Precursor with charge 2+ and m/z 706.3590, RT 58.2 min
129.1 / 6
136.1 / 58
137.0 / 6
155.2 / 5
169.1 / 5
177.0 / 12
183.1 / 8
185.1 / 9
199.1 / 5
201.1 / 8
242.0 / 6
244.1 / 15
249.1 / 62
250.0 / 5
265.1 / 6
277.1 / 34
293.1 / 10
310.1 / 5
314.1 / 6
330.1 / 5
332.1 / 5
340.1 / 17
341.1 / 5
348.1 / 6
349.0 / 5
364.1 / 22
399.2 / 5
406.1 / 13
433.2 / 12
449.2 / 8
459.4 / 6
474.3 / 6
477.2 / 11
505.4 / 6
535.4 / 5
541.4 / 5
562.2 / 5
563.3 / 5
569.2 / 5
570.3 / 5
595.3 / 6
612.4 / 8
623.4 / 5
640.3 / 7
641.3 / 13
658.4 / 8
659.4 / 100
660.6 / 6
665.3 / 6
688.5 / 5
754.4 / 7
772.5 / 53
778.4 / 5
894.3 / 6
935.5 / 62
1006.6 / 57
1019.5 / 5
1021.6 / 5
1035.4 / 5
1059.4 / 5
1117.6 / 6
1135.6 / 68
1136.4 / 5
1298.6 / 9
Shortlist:
1. LYEAYLPETFR(+10.01) (secure, 99%)
Modified residues: a heavy SILAC label on R11; Formula: C61[13C]6H96N10[15N]4O19; Monoisotopic mass: 1410.7059 Da; Precursor error: -1.7 ppm; Matched intensity: 69%; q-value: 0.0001; Organism: Homo sapiens; Measured neutral mass: 1410.703 Da; Residues the ladder does not order: none
Fragment assignments:
185.1: y1
332.1: y2
433.2: y3
562.2: y4
659.4: y5
772.5: y6
935.5: y7
1006.6: y8
1135.6: y9
1298.6: y10
277.1: b2
406.1: b3
477.2: b4
640.3: b5
314.1: y2-H2O
641.3: y5-H2O
754.4: y6-H2O
1117.6: y9-H2O
249.1: a2
449.2: a4
612.4: a5
136.1: Y immonium
1136.4: y9+i

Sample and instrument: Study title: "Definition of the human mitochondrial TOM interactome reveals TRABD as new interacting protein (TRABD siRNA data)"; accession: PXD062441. Derived from Homo sapiens. Sample details: strain: HEK293 Flp-In T-REx; material: whole cell lysate; medium: SILAC DMEM high glucose with 10% dialyzed FBS; time: 72 h after siRNA transfection; silac mix: TRABD siRNA versus non-targeting siRNA. Protease for the digest: trypsin. For these measurements the instrument was Orbitrap Ascend and fragmentation was done by HCD. Fragments were measured at unit resolution, so match them within 0.5 m/z.